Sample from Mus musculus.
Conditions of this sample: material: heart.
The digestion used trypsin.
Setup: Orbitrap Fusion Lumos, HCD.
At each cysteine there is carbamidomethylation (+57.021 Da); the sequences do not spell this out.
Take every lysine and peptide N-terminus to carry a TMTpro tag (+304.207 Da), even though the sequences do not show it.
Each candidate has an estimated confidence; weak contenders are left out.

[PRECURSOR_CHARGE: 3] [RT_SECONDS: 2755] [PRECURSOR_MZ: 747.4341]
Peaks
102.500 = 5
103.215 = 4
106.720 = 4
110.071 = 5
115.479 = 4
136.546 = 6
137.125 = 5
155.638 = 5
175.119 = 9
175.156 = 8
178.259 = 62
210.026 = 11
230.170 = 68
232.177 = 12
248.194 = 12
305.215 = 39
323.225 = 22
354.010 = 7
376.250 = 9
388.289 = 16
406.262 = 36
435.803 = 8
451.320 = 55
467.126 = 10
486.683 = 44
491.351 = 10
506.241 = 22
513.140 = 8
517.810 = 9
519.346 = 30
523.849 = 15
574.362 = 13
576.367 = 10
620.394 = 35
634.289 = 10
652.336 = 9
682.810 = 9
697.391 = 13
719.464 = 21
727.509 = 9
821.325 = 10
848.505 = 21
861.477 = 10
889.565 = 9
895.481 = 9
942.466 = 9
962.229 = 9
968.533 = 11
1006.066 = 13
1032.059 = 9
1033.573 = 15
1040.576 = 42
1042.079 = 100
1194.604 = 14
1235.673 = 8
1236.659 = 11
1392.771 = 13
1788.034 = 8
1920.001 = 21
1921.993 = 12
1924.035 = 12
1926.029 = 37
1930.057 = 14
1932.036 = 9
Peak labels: y1+ +K = 451.320; y3++ +YK = 523.849; y6+ +GCE = 1392.771; y9++ +TVE = 861.477; b1+ +T = 406.262; b2+ +L = 519.346; b3+ +T = 620.394; b4+ +V = 719.464; b5+ +E = 848.505; b8+ +GCE = 1194.604; b10++ +YK = 895.481; a2+ = 491.351; intact tag = 305.215
Match: TLTVEGCEYKK (confident, 99%)
Mods: only the fixed ones; Precursor mass error: +4.5 ppm; Share of listed intensity explained: 28%; Cleavages seen: 7 of 10; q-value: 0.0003; From protein: Proteasome activator complex subunit 4 (Psme4, Q5SSW2); Protein's organism: Mus musculus